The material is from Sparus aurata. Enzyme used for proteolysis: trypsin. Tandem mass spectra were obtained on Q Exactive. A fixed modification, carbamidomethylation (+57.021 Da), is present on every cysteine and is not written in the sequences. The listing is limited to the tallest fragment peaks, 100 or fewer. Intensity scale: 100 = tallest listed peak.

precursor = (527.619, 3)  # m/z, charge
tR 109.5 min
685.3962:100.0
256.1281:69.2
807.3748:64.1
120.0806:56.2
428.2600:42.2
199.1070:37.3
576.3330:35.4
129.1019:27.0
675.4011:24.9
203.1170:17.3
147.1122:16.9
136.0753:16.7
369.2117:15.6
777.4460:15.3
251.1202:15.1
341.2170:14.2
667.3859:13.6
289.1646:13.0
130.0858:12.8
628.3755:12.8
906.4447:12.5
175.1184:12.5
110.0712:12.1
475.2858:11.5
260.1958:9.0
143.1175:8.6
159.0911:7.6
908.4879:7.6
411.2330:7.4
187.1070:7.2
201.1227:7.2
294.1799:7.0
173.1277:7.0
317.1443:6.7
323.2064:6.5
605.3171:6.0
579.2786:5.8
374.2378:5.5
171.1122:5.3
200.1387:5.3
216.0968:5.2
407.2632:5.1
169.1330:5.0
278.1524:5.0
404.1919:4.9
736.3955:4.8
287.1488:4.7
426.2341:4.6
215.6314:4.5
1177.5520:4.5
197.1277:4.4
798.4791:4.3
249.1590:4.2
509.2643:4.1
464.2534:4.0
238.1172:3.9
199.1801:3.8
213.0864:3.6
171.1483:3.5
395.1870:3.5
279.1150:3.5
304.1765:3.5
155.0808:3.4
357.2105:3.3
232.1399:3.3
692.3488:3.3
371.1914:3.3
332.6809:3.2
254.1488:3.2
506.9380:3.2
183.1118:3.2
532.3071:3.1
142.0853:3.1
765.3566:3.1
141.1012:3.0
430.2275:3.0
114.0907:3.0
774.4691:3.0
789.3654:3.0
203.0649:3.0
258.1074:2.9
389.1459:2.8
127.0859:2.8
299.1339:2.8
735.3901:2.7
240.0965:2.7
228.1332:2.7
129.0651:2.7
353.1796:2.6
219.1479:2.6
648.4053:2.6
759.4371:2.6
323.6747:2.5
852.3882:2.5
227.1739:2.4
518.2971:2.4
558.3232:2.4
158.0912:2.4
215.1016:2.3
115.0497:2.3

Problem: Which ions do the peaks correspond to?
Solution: 147.1122 [y1]; 260.1958 [y2]; 374.2378 [y3]; 475.2858 [y4]; 576.3330 [y5]; 675.4011 [y6]; 774.4691 [y7]; 304.1765 [b2]; 605.3171 [b5]; 692.3488 [b6]; 807.3748 [b7]; 404.1919 [b7^2]; 906.4447 [b8]; 129.1019 [y1-H2O]; 130.0858 [y1-NH3]; 357.2105 [y3-NH3]; 558.3232 [y5-H2O]; 287.1488 [b2-NH3]; 789.3654 [b7-H2O]; 395.1870 [b7-H2O^2]; 299.1339 [int(TTN-H2O)]; 317.1443 [int(TTN)]; 430.2275 [int(TTNL)]; 120.0806 [imm(F)]

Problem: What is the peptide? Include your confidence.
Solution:
1. FRGPFSDVVTTNLK	near certain, 99%
Further peaks fit a co-eluting peptide: FMEQIIFK (2+), giving 279.1150 [b2]; 294.1799 [y2]; 407.2632 [y3]; 648.4053 [y5]; 777.4460 [y6]; 908.4879 [y7]